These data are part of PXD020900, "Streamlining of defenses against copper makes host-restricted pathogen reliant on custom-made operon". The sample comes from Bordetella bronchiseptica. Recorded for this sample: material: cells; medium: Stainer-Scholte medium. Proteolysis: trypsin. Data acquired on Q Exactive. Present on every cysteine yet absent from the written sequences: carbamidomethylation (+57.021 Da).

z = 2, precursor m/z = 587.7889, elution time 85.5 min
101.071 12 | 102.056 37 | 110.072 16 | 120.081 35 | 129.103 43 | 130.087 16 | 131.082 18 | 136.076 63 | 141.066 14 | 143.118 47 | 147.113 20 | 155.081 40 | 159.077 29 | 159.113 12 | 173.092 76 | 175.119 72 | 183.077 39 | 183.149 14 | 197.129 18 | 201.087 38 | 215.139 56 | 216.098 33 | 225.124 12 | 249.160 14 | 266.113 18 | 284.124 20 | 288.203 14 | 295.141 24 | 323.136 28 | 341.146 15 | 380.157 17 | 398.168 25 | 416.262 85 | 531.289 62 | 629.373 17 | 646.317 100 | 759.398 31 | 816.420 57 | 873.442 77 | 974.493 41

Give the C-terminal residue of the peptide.
R, that is, arginine.

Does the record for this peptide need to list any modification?
Nope.

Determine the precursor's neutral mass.
1173.563 Da = 2 × (m/z − 1.00728).

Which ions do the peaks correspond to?
102.06: a1; 131.08: internal TG-CO; 141.07: internal TG-H2O; 159.08: internal TG; 173.09: a2; 175.12: y1; 183.08: b2-H2O; 201.09: b2; 216.10: internal TGG; 284.12: b3-H2O; 288.20: y2; 341.15: b4-H2O; 398.17: b5-H2O; 416.26: y4; 531.29: y5; 646.32: y6; 759.40: y7; 816.42: y8; 873.44: y9; 974.49: y10

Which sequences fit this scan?
EATGGLDDGALR
Match confidence: 99%

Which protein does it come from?
Protein tex (tex, A0ABR4RHD6), residues 65 to 76.